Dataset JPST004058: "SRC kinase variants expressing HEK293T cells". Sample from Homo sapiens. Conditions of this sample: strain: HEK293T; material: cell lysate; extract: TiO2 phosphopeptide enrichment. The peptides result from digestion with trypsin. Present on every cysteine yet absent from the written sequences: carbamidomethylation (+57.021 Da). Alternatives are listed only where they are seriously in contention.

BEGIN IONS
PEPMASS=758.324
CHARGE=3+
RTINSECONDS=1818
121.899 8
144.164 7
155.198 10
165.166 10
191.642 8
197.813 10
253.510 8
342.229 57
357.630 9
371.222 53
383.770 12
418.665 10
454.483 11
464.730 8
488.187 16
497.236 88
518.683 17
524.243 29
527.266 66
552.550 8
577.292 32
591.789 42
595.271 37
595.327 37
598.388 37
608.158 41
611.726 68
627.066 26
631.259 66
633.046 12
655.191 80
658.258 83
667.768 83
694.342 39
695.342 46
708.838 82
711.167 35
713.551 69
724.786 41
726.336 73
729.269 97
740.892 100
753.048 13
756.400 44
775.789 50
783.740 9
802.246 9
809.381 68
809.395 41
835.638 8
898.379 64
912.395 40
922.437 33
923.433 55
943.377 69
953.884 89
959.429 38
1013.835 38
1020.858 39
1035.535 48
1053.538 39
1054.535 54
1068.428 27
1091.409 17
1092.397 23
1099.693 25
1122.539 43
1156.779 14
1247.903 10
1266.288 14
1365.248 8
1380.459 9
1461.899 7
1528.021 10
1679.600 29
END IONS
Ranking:
1. RNVPQEESLEDS(+79.97)DVDADFK (80%)
2. RNVPQEES(+79.97)LEDSDVDADFK (10%)
The site of the modification is ambiguous.
Species: Homo sapiens
Measured neutral mass: 2271.950 Da
Assigned peaks (best match): {"595.271": "y5", "694.342": "y6 +V", "809.381": "y7 +D", "1091.409": "y9 +DS(+79.97)", "595.327": "b5", "1053.538": "b9", "527.266": "b9²⁺", "591.789": "b10²⁺ +E", "658.258": "y11-H2O²⁺", "943.377": "y16-H2O²⁺", "922.437": "b8-H2O", "923.433": "b8-NH3", "1035.535": "b9-H2O", "342.229": "a3"}